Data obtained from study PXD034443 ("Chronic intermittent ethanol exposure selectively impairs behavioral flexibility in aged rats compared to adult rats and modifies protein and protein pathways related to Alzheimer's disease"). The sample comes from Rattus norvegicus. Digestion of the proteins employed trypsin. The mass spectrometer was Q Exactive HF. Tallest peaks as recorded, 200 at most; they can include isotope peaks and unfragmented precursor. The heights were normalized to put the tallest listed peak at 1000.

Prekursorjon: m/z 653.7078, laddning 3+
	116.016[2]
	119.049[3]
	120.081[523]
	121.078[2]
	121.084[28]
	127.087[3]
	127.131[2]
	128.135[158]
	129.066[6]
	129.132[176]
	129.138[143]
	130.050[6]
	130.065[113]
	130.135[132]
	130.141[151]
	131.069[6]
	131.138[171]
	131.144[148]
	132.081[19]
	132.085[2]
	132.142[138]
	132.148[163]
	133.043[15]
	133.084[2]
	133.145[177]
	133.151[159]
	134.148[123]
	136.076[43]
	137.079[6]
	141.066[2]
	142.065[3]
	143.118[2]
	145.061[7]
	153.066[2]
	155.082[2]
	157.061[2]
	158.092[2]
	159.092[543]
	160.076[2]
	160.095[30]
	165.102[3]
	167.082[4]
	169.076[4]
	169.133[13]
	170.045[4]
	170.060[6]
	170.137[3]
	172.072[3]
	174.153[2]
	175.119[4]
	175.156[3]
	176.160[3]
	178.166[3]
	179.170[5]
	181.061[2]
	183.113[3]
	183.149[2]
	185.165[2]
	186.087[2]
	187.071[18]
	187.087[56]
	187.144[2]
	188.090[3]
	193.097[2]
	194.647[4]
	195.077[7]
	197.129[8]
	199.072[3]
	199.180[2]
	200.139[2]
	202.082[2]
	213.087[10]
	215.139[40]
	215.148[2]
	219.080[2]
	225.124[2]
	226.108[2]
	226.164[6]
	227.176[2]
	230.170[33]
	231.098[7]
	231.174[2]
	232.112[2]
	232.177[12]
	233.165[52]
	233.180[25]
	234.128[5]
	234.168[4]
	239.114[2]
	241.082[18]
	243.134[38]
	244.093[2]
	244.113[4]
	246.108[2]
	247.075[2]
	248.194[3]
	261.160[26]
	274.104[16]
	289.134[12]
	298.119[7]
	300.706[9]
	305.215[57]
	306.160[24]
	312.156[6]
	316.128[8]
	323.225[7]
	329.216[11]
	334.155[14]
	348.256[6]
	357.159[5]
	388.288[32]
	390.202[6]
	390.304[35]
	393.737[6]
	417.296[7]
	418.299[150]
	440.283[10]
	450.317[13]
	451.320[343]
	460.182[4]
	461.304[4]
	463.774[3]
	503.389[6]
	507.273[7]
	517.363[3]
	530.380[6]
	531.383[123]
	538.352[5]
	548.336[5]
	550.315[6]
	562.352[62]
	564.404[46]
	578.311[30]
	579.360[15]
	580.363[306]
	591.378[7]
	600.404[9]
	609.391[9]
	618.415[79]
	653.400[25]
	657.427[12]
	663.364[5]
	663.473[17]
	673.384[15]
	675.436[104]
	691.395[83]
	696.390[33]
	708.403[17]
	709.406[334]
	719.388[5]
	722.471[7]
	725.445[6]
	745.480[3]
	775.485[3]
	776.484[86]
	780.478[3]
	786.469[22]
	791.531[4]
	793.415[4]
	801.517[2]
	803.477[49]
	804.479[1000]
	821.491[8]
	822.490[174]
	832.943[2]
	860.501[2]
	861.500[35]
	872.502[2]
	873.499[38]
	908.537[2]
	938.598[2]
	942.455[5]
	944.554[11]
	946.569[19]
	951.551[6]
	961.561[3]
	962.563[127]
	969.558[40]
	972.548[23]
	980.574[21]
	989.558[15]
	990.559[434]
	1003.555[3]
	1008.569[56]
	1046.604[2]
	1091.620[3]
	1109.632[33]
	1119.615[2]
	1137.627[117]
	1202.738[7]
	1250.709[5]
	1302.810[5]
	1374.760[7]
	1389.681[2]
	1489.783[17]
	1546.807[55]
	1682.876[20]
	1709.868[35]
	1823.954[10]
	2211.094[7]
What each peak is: y1 +K[TMTpro] 451.320, y1++ 226.164, y2 +E 580.363, y3 +E 709.406, y4 +L 822.490, y5 +F 969.558, b1 +[TMTpro]-I 418.299, b2 +I 531.383, b3 +S 618.415, b4 +G 675.436, b5 +E 804.479, b6 +W 990.559, b7 +F 1137.627, b8 +L 1250.709, y2-H2O 562.352, y3-H2O 691.395, y5-H2O 951.551, b3-H2O 600.404, b4-H2O 657.427, b5-H2O 786.469, b6-H2O 972.548, b7-H2O 1119.615, a1 390.304, a2 503.389, a5 776.484, a6 962.563, a7 1109.632, SG internal 145.061, GE internal 187.071, LE-CO internal 215.139, LE-H2O internal 225.124, FL-CO internal 233.165, LE internal 243.134, FL internal 261.160, SGE internal 274.104, EW-H2O internal 298.119, WF-CO internal 306.160, EW internal 316.128, WF internal 334.155, FLE internal 390.202, SGEW internal 460.182, F immonium 120.081, W immonium 159.092, tag ion 305.215, reporter ion 127.131, reporter ion 128.135, reporter ion 129.132, reporter ion 129.138, reporter ion 130.135, reporter ion 130.141, reporter ion 131.138, reporter ion 131.144, reporter ion 132.142, reporter ion 132.148, reporter ion 133.145, reporter ion 133.151, reporter ion 134.148, F immonium M+1 121.084, W immonium M+1 160.095, FL-CO internal M+1 234.168
First choice: [TMTpro]-IISGEWFLEEK[TMTpro], 99%
Elemental formula: C80[13C]14H145N15[15N]4O25
Calculated mass: 1958.1010 Da
Precursor mass error: +0.3 ppm
Matched intensity: 83%
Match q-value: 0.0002
From protein: Synaptotagmin-like protein 5 (Sytl5, Q812E4)
Position in protein: 114-124